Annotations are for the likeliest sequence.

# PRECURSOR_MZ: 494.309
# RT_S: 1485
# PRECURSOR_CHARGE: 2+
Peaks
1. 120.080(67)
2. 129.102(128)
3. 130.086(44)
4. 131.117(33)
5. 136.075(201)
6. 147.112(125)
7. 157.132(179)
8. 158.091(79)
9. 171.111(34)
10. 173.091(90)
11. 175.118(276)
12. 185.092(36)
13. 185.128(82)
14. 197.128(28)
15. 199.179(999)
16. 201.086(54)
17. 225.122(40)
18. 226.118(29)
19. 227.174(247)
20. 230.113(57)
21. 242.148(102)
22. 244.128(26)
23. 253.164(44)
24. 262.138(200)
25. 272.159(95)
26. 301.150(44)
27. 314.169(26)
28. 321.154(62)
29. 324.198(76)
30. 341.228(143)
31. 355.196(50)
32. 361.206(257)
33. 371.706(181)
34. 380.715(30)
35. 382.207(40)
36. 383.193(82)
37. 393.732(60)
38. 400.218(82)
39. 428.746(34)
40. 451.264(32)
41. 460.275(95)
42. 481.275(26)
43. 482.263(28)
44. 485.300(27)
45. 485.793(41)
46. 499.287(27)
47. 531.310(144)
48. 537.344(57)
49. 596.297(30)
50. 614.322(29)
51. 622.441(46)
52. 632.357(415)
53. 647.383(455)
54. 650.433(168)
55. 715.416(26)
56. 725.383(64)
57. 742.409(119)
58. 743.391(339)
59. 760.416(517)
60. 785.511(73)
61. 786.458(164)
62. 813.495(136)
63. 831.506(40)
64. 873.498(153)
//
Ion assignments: 136.075 (immonium Y), 157.132 (a2), 158.091 (y1-NH3), 175.118 (y1), 185.128 (b2), 321.154 (y2-NH3), 324.198 (y5++), 341.228 (b3), 393.732 (y6-NH3++), 451.264 (y3), 485.300 (precursor-H2O++), 485.793 (precursor-NH3++), 537.344 (b5), 622.441 (a6), 647.383 (y5), 650.433 (b6), 786.458 (y6-NH3), 813.495 (b7)
Sequence: ALRPVLYR
Confidence in the match: 0.98
Modified residues: none | Molecular formula: C46H78N14O10 | Explained intensity: 30% | Bonds covered: 5 of 7 | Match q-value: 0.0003 | Species: Caenorhabditis elegans

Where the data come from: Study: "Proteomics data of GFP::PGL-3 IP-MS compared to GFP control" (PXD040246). The sample was sourced from Caenorhabditis elegans. The sample: material: embryos; treatment: heat stress (26 °C); extract: GFP-Trap immunoprecipitation. Protein cleavage by trypsin. Fragmentation by HCD; spectra measured on Orbitrap Exploris 480.